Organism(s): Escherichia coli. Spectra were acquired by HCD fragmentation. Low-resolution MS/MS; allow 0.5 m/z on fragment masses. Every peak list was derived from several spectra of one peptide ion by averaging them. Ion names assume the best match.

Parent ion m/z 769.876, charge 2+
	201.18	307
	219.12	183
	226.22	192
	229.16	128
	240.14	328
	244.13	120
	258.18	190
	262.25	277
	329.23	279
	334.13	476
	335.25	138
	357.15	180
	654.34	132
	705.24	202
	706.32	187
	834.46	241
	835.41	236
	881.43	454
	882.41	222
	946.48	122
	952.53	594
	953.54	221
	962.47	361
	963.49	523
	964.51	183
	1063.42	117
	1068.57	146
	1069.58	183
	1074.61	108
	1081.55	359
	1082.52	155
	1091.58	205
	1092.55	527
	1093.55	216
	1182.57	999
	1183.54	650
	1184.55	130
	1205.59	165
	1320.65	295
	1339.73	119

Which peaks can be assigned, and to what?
{"262.25": "y2", "654.34": "y5", "881.43": "y7", "952.53": "y8", "1081.55": "y9", "1182.57": "y10", "201.18": "b2", "258.18": "b3", "357.15": "b4", "244.13": "y2-H2O", "1320.65": "y12-H2O", "240.14": "b3-H2O", "329.23": "a4", "882.41": "y7 isotope", "953.54": "y8 isotope", "1082.52": "y9 isotope", "1183.54": "y10 isotope"}

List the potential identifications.
LSGVTEALNYNDSR - secure, 99%